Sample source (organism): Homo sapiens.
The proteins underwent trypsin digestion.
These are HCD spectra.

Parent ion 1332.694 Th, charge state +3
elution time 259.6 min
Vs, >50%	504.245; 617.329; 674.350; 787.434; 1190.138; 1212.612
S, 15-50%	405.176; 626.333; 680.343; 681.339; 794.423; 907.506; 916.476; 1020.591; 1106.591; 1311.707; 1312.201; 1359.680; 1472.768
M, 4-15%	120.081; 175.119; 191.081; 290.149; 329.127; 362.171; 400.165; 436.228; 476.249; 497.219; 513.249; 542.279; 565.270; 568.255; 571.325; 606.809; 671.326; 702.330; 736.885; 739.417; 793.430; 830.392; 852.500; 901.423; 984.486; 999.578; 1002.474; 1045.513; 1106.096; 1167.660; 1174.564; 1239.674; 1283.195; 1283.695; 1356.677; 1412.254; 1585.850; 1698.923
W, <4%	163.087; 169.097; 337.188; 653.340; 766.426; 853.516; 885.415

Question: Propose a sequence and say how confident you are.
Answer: (+43.01)-FVDVLGLEEESLGSVPAPAC(+57.02)ALLLLFPLTAQHENFR
Certainty: 0.99
Lower-ranked matches: none found

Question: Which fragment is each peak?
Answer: {"674.350": "b6", "504.245": "b4", "1212.612": "y10", "1190.138": "y21²⁺", "617.329": "b5", "787.434": "b7", "405.176": "b3", "1359.680": "y11", "1312.201": "y24²⁺ iso1", "1472.768": "y12", "916.476": "b8", "1106.591": "y19²⁺ iso1", "626.333": "internal-PAC(+57.02)ALL", "680.343": "y11²⁺", "1311.707": "y24²⁺", "606.809": "y10²⁺", "1585.850": "y13", "191.081": "b1", "513.249": "internal-PAC(+57.02)AL", "1045.513": "b9", "1106.096": "y19²⁺", "568.255": "internal-PAPAC(+57.02)A", "476.249": "a4", "1283.695": "y23²⁺ iso1", "1002.474": "y8", "1239.674": "y22²⁺", "901.423": "y7", "1174.564": "b10", "702.330": "y5", "1698.923": "y14", "290.149": "b2", "400.165": "internal-APAC(+57.02)", "329.127": "internal-PAC(+57.02)", "120.081": "F immonium", "830.392": "y6", "736.885": "y12²⁺", "436.228": "y3", "175.119": "y1", "497.219": "internal-PAPAC(+57.02)", "565.270": "y4", "793.430": "y13²⁺", "1356.677": "b12-H2O", "1283.195": "y23²⁺", "337.188": "internal-PAPA", "169.097": "internal-PA", "163.087": "a1"}

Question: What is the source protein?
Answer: Ubiquitin carboxyl-terminal hydrolase isozyme L1 (UCHL1, P09936), residues 28 to 63.